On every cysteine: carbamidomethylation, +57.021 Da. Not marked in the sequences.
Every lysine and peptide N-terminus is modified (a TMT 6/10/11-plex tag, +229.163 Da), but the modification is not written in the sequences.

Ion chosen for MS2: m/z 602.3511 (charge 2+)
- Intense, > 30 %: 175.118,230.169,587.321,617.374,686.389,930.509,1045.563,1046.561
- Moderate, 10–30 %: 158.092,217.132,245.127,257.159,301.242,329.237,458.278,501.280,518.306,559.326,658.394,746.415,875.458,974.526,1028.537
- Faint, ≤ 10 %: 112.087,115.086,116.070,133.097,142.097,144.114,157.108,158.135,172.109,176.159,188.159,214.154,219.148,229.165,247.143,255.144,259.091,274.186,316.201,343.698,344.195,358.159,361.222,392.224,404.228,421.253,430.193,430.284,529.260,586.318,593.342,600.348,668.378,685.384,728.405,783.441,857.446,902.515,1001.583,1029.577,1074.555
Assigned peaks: y1 175.118, b4 686.389, b3 587.321, intact tag 230.169, y5 617.374, b6 930.509, y4-NH3 501.280, y7 875.458, y4 518.306, a1 301.242, b2 458.278, b1 329.237, int PF 245.127, y2-NH3 257.159, y6 746.415, a4 658.394, y1-NH3 158.092, a3 559.326, int PF-CO 217.132, int VPF 344.195, a6 902.515, b5 783.441, imm. R-NH3 112.087, y2 274.186, b7 1029.577, precursor-H2O^2+ 593.342, a2 430.284, y3-NH3 404.228, a7 1001.583, y5-NH3 600.348, int EE 259.091, y1-H2O 157.108, int EEV 358.159, b4-H2O 668.378, y7-H2O 857.446, int FV 247.143, int FV-CO 219.148, y3 421.253, y6-H2O 728.405
Peptide candidates: {"VEEVPFVR": "99%"}
PTMs: only the fixed ones
Explained intensity: 74%
Bonds covered: 7 of 7
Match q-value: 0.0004
From protein: Gelsolin-like domain-containing protein (NEMVEDRAFT_v1g177729, A7RGU9)
Position in protein: 181-188
Taxon: Nematostella vectensis
Stretches of unproven order: none

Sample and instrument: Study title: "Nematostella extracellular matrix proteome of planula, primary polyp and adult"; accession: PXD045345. Source species: Nematostella vectensis. Sample conditions: material: decellularized mesoglea (extracellular matrix). The digestion used trypsin. These spectra were measured on Q Exactive.